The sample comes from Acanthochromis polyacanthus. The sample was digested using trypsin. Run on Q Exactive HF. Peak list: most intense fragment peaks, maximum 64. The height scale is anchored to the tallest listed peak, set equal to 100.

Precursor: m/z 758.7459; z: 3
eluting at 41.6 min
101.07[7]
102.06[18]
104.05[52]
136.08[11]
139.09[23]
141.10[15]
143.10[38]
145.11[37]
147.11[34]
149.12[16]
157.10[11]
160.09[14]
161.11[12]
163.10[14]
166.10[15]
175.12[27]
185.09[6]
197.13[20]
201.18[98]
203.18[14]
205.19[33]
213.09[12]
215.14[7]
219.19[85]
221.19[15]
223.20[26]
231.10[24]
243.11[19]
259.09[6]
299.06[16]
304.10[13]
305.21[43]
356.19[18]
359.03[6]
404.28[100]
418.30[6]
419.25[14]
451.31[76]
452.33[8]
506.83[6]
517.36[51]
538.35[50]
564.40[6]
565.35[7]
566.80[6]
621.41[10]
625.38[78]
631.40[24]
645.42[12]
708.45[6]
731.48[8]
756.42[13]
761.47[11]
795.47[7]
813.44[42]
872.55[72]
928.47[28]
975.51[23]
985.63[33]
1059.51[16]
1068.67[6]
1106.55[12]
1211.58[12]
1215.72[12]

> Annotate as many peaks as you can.
451.31 y1, 538.35 y2, 625.38 y3, 756.42 y4, 813.44 y5, 928.47 y6, 1059.51 y7, 404.28 b1, 517.36 b2, 631.40 b3, 872.55 b5, 985.63 b6, 1215.72 b8, 1068.67 b7-H2O, 197.13 int(LT-H2O), 213.09 int(TE-H2O), 215.14 int(LT), 231.10 int(TE), 243.11 int(NQ), 304.10 int(MDG), 356.19 int(INQ), 101.07 imm Q, 102.06 imm E, 104.05 imm M, 305.21 whole tag

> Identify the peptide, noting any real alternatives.
(+304.21)-VINQILTEMDGMSSK(+304.21)
Probability: 99%